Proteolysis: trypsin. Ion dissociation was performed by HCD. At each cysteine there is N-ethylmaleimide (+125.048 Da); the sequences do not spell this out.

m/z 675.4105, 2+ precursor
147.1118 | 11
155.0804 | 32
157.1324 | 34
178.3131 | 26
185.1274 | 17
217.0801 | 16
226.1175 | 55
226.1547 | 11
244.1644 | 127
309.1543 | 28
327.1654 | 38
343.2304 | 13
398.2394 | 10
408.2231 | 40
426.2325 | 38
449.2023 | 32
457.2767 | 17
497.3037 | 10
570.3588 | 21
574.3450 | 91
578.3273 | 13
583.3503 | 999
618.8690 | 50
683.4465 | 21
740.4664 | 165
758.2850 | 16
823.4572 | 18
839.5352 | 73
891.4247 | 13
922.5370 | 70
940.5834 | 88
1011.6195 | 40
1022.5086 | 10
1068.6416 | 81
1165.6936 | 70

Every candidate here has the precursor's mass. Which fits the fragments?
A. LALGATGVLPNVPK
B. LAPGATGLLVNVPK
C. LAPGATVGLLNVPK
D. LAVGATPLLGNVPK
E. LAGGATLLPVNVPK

Option C. Count the b and y ions that match: 8 for A, 12 for B, 15 for C, 9 for D and 8 for E.

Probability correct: 0.99
Peaks accounted for: y1 147.1118 | int PG 155.0804 | a2 157.1324 | b2 185.1274 | int APG 226.1175 | y2-H2O 226.1547 | y2 244.1644 | int PGAT 327.1654 | y3 343.2304 | int GLLN 398.2394 | int PGATV 426.2325 | y4 457.2767 | y10-H2O++ 497.3037 | y5 570.3588 | y12-H2O++ 574.3450 | y12++ 583.3503 | y13++ 618.8690 | y6 683.4465 | y7 740.4664 | y8 839.5352 | y9 940.5834 | y10 1011.6195 | y11 1068.6416 | y12 1165.6936